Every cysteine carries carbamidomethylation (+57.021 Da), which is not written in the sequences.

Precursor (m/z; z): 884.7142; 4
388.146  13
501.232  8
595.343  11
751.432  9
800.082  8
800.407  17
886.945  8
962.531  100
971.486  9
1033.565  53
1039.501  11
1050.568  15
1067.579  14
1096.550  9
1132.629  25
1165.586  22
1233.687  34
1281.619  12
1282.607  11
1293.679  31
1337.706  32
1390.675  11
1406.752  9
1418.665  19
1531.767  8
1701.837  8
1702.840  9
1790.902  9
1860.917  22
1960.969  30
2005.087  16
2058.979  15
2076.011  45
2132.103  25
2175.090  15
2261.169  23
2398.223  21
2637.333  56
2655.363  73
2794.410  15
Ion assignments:
* 595.343 = y(5)
* 751.432 = y(7)
* 962.531 = y(9)
* 1033.565 = y(10)
* 1132.629 = y(11)
* 1233.687 = y(12)
* 2005.087 = y(20)
* 388.146 = b(4)
* 501.232 = b(5)
* 971.486 = b(9)
* 1281.619 = b(11)
* 1418.665 = b(12)
* 1531.767 = b(13)
* 1790.902 = b(16)
* 1960.969 = b(18)
* 2076.011 = b(19)
* 2175.090 = b(20)
* 1050.568 = y(21)-18^2
* 1701.837 = b(15)-18
* 1702.840 = b(15)-17
* 886.945 = b(16)-18^2
* 2058.979 = b(19)-17
* 1390.675 = a(12)
Suggested sequence: ASNDLINKDFYHLSTAAVDVKTVAPNGVTFTVK - confident, 99%
PTMs: none
Theoretical neutral mass: 3534.8358 Da
Explained intensity: 55%
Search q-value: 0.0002
Source protein: Mitochondrial outer membrane protein porin (POR1, P83781)
Residues: 12-44
Taxon: Candida albicans
Neutral mass: 3534.828 Da

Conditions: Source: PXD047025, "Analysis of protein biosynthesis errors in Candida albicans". The sample originates from Candida albicans. The enzyme used for digestion was trypsin. Spectra were acquired on Q Exactive.